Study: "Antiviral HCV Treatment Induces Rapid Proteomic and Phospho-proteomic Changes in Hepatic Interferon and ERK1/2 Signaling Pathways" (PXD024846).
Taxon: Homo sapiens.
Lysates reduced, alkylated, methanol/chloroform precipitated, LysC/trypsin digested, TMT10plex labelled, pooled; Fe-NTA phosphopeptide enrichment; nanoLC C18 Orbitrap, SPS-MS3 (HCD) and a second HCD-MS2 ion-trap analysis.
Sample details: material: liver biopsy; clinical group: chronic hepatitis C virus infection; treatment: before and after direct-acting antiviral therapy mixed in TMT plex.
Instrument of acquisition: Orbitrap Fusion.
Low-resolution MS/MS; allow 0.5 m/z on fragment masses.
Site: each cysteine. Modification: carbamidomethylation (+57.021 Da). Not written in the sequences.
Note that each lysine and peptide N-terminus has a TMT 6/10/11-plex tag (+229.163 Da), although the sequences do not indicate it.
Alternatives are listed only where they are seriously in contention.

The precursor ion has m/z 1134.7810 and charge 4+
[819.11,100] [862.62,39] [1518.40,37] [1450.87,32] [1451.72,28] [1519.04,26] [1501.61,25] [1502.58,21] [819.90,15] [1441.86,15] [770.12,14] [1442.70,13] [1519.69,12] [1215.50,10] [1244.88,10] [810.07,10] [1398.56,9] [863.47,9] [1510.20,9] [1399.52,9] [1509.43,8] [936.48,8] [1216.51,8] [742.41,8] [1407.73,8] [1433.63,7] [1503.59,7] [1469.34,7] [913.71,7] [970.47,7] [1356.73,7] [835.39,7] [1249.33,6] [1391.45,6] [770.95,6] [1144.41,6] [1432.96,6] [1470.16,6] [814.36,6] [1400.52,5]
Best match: no confident match
Neutral mass: 4535.095 Da